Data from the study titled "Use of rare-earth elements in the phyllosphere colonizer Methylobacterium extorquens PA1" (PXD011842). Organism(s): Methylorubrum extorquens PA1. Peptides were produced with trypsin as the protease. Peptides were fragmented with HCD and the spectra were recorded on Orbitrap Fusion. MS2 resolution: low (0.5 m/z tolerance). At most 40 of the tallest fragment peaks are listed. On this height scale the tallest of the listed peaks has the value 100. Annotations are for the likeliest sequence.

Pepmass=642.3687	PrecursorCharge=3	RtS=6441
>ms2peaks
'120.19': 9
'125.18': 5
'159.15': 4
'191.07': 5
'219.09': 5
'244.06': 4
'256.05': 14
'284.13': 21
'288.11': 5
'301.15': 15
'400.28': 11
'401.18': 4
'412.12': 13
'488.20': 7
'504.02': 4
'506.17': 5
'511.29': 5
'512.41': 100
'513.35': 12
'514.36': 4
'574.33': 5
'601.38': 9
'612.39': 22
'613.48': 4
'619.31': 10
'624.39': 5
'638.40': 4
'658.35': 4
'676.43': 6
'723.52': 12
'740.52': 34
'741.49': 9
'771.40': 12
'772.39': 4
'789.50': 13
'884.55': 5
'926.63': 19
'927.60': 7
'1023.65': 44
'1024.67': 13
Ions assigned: y2 +PK (244.06), y3 +G (301.15), y4 +V (400.28), y5 +I (513.35), y6 +V (612.39), y7 +Q (740.52), y8 +W (926.63), y9 +P (1023.65), y9++ (512.41), b2 +FA (219.09), b5 +TAD (506.17), b6 +L (619.31), b8 +IG (789.50), y3-NH3 (284.13), y7-NH3 (723.52), b5-H2O (488.20), b6-H2O (601.38), b8-H2O (771.40), b9-H2O (884.55), a2 (191.07), imm. F (120.19), imm. W (159.15), y4 iso1 (401.18), y5 iso1 (514.36), y6 iso1 (613.48), y7 iso1 (741.49), b8-H2O iso1 (772.39), y8 iso1 (927.60), y9 iso1 (1024.67)
Rank 1: FATADLIGLPWQVIVGPK - 98%
Modified residues: none | Formula: C93H145N21O23 | Theoretical neutral mass: 1924.0822 Da | Mass error: +1.1 ppm | Share of listed intensity explained: 86% | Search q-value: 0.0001 | Protein: Proline--tRNA ligase (proS, A9W1L5) | Location: 392-409 | Measured neutral mass: 1924.084 Da | Residues the ladder does not order: F1-A2, T3-D5, I7-G8, P17-K18